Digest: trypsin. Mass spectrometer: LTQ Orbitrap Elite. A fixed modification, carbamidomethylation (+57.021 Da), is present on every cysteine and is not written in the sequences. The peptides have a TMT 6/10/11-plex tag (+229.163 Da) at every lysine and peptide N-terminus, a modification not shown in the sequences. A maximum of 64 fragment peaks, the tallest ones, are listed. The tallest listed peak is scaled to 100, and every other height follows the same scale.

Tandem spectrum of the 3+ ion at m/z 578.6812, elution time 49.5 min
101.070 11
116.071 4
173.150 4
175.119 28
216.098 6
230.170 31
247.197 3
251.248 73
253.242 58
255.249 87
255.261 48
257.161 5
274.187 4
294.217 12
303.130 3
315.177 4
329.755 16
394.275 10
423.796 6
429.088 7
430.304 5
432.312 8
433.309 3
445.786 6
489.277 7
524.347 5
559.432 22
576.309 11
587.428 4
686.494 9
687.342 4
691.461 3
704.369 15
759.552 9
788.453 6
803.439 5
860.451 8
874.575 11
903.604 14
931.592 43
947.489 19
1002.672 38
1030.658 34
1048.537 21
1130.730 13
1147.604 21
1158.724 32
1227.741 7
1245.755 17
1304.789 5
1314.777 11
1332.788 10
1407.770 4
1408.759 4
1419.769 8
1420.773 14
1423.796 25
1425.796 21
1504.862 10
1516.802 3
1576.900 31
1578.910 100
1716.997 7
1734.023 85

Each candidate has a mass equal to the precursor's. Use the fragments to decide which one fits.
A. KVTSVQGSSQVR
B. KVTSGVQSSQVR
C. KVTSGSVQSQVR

Which one? B, KVTSGVQSSQVR. b and y ions with a match: 16 for A, 20 for B and 16 for C.

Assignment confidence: very strong, 99%
Ion assignments: 1734.023 = p+, 931.592 = b5+, 1002.672 = a6+, 1030.658 = b6+, 1158.724 = b7+, 230.170 = tag ion, 175.119 = y1+, 559.432 = a1+, 1147.604 = y11+, 1048.537 = y10+, 947.489 = y9+, 1245.755 = b8+, 704.369 = y6+, 903.604 = a5+, 1130.730 = a7+, 294.217 = b1++, 576.309 = y5+, 1314.777 = b9-H2O+, 101.070 = imm. Q, 874.575 = b4+, 1332.788 = b9+, 394.275 = b3++, 759.552 = a3+, 686.494 = b2+, 860.451 = y8+, 1227.741 = b8-H2O+, 489.277 = y4+, 257.161 = y2-NH3+, 1304.789 = a9+, 803.439 = y7+, 687.342 = y6-NH3+, 587.428 = b1+, 274.187 = y2+, 303.130 = internal-QSS